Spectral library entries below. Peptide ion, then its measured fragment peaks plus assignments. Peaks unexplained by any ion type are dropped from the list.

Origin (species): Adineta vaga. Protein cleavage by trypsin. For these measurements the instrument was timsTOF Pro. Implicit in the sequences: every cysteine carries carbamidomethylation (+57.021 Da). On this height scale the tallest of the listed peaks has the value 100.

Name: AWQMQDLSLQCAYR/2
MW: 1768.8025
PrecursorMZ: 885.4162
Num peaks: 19
258.125 18 b2
386.183 59 b3
409.219 13 y3
517.224 20 b4
569.252 49 y4
645.285 20 b5
692.827 21 y11^2
697.310 65 y5
747.846 35 y12-18^2
748.344 38 y12-17^2
756.852 39 y12^2
760.311 16 b6
810.397 47 y6
873.391 24 b7
897.424 100 y7
1010.507 35 y8
1125.537 46 y9
1253.593 37 y10
1384.636 20 y11
Reliability: secure, 99%

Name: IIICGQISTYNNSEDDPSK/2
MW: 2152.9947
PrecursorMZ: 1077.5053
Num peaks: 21
313.187 15 y3-18
444.229 19 int IICG
446.221 18 y4
459.203 27 int ICGQ
500.293 15 b4
557.311 11 b5
561.254 15 y5
668.348 11 b6-17
685.371 100 b6
690.296 35 y6
777.333 17 y7
798.456 81 b7
885.485 23 b8
891.363 19 y8
907.885 15 y16^2
964.417 45 y17^2
1005.410 24 y9
1068.982 28 parent-17^2
1149.594 12 b10
1168.483 24 y10
1356.553 62 y12
Reliability: secure, 99%